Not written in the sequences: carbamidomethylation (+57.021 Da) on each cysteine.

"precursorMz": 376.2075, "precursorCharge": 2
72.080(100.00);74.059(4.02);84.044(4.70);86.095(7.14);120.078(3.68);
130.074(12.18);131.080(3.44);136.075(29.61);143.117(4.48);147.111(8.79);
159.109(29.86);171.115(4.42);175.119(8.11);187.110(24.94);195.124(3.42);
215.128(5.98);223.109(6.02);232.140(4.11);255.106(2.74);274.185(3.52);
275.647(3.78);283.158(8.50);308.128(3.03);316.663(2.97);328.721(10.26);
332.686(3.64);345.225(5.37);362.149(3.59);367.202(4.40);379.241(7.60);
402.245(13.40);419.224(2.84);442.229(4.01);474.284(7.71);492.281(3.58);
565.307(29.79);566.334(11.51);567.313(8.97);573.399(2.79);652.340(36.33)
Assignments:
y_1 +R 175.119
y_2 +G 232.140
y_3 +I 345.225
y_4 +G 402.245
y_5 +Y 565.307
y_5^2 283.158
y_6 +S 652.340
b_2 +VS 187.110
p-H2O^2 367.202
Imm-V 72.080
Imm-L/I 86.095
Imm-Y 136.075
Top candidate: VSYGIGR
Assignment confidence: near certain, 99%
Precursor mass error: -2.6 ppm
Explained intensity: 61%
Order not fixed by the main ion series: none

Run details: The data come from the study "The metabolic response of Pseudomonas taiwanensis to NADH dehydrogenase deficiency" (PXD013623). Sampled organism(s): Pseudomonas taiwanensis. The proteins had been digested by trypsin. Source instrument: 6550 iFunnel Q-TOF LC/MS.